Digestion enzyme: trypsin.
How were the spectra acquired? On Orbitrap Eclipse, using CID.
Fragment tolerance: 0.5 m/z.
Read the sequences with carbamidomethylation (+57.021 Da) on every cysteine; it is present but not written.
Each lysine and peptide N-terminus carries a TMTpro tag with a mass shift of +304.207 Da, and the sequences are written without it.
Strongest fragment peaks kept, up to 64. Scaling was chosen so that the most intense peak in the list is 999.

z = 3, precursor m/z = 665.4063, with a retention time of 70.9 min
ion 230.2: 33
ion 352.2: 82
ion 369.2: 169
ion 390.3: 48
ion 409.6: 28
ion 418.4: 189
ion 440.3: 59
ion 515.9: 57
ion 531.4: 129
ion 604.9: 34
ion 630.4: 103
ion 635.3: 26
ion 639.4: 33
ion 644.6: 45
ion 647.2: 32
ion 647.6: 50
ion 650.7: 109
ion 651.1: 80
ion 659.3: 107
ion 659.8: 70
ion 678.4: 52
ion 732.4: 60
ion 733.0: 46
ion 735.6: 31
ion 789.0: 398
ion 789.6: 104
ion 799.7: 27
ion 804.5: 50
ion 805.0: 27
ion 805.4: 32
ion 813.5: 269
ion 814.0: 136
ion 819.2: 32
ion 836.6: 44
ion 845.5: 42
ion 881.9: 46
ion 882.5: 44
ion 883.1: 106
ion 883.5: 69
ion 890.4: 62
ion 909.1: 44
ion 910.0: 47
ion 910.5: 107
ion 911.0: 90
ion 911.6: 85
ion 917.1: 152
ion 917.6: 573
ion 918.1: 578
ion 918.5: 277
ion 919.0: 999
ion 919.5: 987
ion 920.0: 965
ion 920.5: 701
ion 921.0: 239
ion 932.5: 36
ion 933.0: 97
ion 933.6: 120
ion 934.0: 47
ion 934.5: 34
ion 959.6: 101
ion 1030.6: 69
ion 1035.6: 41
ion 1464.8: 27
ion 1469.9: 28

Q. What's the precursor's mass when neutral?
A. By the relation M = (m/z − 1.00728) × 3, M is 1993.197 Da.

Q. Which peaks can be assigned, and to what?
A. 369.2: y3 +PPR, 959.6: y6 +GTK, 1030.6: y7 +A, 515.9: y7++, 630.4: y9++ +TQ, 732.4: y11++ +FG, 789.0: y12++ +L, 418.4: b1 +I, 531.4: b2 +L, 678.4: b3 +F, 735.6: b4 +G, 836.6: b5 +T, 1035.6: b7 +QA, 813.5: b10++ +GTK, 910.5: b12++ +PP, 352.2: y3-NH3, 804.5: b10-H2O++, 390.3: a1

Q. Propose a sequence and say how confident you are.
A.
1. ILFGTQAGTKPPR, probability 0.99

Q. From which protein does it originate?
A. GTPase Der (der, A0A291Q5A9), residues 434 to 446.

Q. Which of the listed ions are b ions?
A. b1, b2, b3, b4, b5, b7, b10 and b12.